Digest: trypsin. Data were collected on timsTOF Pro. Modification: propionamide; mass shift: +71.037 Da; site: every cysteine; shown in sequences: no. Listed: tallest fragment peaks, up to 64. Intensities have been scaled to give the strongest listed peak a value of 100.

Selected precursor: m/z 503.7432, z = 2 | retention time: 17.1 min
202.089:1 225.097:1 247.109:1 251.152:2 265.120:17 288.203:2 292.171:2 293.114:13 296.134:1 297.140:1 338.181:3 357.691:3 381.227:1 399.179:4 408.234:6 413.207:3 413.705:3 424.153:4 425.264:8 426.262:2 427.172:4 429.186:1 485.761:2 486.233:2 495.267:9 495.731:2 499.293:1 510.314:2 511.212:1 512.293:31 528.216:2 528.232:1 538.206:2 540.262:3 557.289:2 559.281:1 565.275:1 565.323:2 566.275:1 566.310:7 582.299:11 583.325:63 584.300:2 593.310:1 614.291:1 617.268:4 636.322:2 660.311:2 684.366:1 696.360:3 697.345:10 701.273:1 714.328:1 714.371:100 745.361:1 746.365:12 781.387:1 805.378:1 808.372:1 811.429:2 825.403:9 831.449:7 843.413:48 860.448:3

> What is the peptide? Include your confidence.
{"YEMASHLR": "99%"}

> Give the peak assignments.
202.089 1 unassigned
225.097 1 internal SH
247.109 1 unassigned
251.152 2 internal HL
265.120 17 a2+
288.203 2 y2+
292.171 2 y5++
293.114 13 b2+
296.134 1 internal ASH
297.140 1 unassigned
338.181 3 internal SHL
357.691 3 y6++
381.227 1 unassigned
399.179 4 unassigned
408.234 6 y3-NH3+
413.207 3 y7-H2O++
413.705 3 y7-NH3++
424.153 4 b3+
425.264 8 y3+
426.262 2 unassigned
427.172 4 internal MASH
429.186 1 unassigned
485.761 2 unassigned
486.233 2 unassigned
495.267 9 y4-NH3+
495.731 2 unassigned
499.293 1 unassigned
510.314 2 unassigned
511.212 1 unassigned
512.293 31 y4+
528.216 2 unassigned
528.232 1 unassigned
538.206 2 unassigned
540.262 3 unassigned
557.289 2 unassigned
559.281 1 unassigned
565.275 1 unassigned
565.323 2 y5-H2O+
566.275 1 unassigned
566.310 7 y5-NH3+
582.299 11 unassigned
583.325 63 y5+
584.300 2 unassigned
593.310 1 unassigned
614.291 1 unassigned
617.268 4 unassigned
636.322 2 unassigned
660.311 2 unassigned
684.366 1 unassigned
696.360 3 y6-H2O+
697.345 10 y6-NH3+
701.273 1 b6-H2O+
714.328 1 unassigned
714.371 100 y6+
745.361 1 unassigned
746.365 12 unassigned
781.387 1 unassigned
805.378 1 unassigned
808.372 1 unassigned
811.429 2 unassigned
825.403 9 y7-H2O+
831.449 7 unassigned
843.413 48 y7+
860.448 3 unassigned

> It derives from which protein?
Profilin-1 (PFN1, P07737), residues 129 to 136.